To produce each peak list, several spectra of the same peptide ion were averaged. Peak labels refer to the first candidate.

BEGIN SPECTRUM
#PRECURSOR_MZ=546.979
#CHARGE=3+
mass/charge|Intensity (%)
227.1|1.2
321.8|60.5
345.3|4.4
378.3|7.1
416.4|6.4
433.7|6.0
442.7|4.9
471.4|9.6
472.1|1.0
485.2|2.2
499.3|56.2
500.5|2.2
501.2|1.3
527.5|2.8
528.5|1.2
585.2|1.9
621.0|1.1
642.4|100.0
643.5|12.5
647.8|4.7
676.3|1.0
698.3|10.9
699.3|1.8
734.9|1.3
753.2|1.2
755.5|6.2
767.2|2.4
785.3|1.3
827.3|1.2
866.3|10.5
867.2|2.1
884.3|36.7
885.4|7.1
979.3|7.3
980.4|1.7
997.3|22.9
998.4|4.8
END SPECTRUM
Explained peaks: [(321.8, "y6++"), (345.3, "y3"), (378.3, "y7++"), (416.4, "y4"), (433.7, "b8-H2O++"), (442.7, "b8++"), (471.4, "y9++"), (499.3, "b9++"), (642.4, "y6"), (643.5, "y6 isotope"), (647.8, "b12++"), (698.3, "b6"), (699.3, "b6 isotope"), (755.5, "y7"), (866.3, "b8-H2O"), (867.2, "b8-H2O isotope"), (884.3, "b8"), (885.4, "b8 isotope"), (997.3, "b9"), (998.4, "b9 isotope")]
Suggested sequence: VADLWLSVIPEAGLR - 99%
Mods: none | Chemical formula: C76H123N19O21 | Calculated mass: 1637.9141 Da | Cleavages seen: 5 of 14 | Source protein: Protein TENP (TENP, O42273) | Location: 72-86 | Order not fixed by the main ion series: V1-L6, S7-V8, P10-E11, G13-R15

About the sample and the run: The sample derives from Gallus gallus. These are CID spectra. Low-resolution MS/MS; allow 0.5 m/z on fragment masses.